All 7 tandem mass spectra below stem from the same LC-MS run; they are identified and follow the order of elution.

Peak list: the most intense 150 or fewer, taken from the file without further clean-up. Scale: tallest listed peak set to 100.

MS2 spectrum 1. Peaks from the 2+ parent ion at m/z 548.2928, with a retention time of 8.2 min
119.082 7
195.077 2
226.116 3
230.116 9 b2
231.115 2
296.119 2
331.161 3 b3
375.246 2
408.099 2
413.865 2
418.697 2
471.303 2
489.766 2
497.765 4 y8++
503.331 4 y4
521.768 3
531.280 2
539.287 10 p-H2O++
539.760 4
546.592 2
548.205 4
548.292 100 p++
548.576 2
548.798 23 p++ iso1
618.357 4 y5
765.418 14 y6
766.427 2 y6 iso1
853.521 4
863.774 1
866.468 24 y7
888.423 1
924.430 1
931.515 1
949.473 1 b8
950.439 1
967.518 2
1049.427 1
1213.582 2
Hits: {"TQTFDSIRK": "very high, 99%"}
Mods: none | Chemical formula: C47H78N14O16 | Calculated mass: 1094.5720 Da

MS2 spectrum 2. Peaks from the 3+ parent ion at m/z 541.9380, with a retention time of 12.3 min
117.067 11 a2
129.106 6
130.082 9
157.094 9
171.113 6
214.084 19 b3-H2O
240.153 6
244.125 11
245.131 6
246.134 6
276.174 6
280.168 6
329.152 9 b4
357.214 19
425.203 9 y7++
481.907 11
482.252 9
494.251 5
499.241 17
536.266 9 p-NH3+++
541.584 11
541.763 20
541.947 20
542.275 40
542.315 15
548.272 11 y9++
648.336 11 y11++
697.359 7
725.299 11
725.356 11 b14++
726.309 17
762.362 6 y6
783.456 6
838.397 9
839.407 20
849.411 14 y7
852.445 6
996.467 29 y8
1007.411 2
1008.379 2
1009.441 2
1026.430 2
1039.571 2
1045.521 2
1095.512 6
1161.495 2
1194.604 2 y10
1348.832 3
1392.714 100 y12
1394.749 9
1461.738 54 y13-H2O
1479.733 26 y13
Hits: {"GSSPTVVFSTDENKR": "very high, 99%"}
Mods: none | Chemical formula: C68H110N20O26 | Calculated mass: 1622.7900 Da

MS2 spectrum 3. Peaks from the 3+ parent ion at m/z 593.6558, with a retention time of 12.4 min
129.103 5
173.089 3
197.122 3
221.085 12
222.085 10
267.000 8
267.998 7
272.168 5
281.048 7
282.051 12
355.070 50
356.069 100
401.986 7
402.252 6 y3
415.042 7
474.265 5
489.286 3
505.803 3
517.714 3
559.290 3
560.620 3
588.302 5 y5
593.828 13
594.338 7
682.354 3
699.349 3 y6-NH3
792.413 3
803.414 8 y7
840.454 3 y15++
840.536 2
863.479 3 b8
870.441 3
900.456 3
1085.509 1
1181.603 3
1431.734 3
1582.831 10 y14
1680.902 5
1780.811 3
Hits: {"VPPRPSTQLSQADLNR": "high, 90%"}
Mods: none | Chemical formula: C75H127N25O25 | Calculated mass: 1777.9435 Da

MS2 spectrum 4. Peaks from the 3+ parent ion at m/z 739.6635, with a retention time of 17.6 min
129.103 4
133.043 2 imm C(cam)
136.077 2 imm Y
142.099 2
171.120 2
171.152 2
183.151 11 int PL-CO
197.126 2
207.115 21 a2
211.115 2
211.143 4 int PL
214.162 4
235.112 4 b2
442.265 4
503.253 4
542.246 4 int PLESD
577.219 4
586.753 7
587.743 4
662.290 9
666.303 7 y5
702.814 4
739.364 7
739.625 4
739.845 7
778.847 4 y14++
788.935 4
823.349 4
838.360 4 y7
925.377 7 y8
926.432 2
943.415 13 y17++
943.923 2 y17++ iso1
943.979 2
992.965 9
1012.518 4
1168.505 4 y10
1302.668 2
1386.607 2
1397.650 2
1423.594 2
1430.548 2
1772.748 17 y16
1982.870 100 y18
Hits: {"SFPLESDSSVDKSGDYC(cam)APR": "high, 90%"}
Mods: carbamidomethylation on C17 | Chemical formula: C93H141N25O36S | Calculated mass: 2215.9692 Da

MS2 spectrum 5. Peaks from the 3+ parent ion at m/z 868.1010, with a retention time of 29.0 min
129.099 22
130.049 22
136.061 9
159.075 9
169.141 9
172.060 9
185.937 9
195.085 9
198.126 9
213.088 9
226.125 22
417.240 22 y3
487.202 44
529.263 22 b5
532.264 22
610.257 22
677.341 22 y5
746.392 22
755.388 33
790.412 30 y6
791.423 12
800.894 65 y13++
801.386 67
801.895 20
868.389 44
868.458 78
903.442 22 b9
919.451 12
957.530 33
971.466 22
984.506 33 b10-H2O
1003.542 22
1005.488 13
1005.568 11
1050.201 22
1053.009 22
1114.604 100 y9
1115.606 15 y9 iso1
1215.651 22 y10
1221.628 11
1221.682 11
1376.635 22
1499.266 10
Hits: {"LVNSDTSSVVPQC(cam)TPVQLMEIER": "high, 90%"}
Mods: carbamidomethylation on C13 | Chemical formula: C109H184N30O39S2 | Calculated mass: 2601.2778 Da

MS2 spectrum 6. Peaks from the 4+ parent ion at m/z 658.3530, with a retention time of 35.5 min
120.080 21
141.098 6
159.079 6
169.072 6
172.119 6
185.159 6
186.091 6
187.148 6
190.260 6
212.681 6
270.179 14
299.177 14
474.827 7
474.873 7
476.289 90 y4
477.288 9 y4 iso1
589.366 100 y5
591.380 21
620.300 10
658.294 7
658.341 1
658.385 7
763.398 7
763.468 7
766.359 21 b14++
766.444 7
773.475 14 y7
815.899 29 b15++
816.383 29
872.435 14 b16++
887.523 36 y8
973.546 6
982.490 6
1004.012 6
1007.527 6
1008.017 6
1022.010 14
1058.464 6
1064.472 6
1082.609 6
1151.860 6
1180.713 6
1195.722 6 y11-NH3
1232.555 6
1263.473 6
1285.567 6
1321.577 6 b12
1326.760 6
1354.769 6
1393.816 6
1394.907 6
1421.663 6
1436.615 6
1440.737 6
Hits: {"KDDDESSLSSKEPIVLNALLTLSR": "high, 90%"}
Mods: none | Chemical formula: C112H192N30O42 | Calculated mass: 2629.3810 Da

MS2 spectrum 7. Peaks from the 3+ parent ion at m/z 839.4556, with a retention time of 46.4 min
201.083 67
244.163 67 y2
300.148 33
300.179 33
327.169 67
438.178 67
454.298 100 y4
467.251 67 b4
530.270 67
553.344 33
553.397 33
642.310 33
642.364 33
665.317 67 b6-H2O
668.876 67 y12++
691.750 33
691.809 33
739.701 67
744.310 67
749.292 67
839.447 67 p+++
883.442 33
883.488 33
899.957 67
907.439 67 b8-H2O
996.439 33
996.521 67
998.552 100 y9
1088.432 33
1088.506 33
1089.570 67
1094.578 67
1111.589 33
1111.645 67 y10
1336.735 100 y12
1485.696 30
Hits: {"(pyro)-QEIIDTLEALAPQISTQEVPIPK": "high, 90%"}
Mods: cyclisation to pyroglutamate on the N-terminus | Chemical formula: C113H186N26O38 | Calculated mass: 2515.3421 Da

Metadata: Schwanniomyces etchellsii was grown in freshwater-based (YPD) or seawater-based (SW-YPD) medium and sampled at different growth stages. Proteomes were compared to find molecular features behind its halotolerance. Sample details: organism: Schwanniomyces etchellsii; strain: CECT 11406; material: yeast cells. Digestion: trypsin. Spectrometer: TripleTOF 6600+.